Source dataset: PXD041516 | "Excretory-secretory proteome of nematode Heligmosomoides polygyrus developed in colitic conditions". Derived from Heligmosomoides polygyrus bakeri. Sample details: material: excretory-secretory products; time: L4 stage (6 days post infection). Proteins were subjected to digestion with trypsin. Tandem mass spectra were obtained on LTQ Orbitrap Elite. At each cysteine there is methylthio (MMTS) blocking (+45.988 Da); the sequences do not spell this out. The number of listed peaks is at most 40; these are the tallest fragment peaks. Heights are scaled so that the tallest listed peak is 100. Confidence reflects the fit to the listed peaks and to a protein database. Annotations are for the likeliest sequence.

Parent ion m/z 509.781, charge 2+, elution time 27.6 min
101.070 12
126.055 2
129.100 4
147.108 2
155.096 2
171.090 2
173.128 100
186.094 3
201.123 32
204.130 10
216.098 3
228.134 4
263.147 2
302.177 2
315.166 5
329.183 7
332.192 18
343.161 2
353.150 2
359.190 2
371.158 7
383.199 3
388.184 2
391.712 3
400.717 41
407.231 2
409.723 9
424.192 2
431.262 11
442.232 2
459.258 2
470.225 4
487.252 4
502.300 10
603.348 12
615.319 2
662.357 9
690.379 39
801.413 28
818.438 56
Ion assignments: y3 +QGK at 332.192; y4 +V at 431.262; y5 +A at 502.300; y6 +T at 603.348; y6^2 at 302.177; y7 +S at 690.379; y8 +Q at 818.438; y8^2 at 409.723; y9^2 +V at 459.258; b2 +TV at 201.123; b3 +Q at 329.183; y3-NH3 at 315.166; y8-NH3 at 801.413; y8-H2O^2 at 400.717; a2 at 173.128; internal QS at 216.098; internal VQ at 228.134; internal STAV at 359.190; internal QSTA at 388.184; Imm-Q at 101.070
Peptide call: TVQSTAVQGK
Confidence: near certain
Calculated mass: 1017.5455 Da
Bonds covered: 7 of 9
Taxon: Heligmosomoides polygyrus
Precursor neutral mass: 1017.547 Da
Residues the ladder does not order: Q8-K10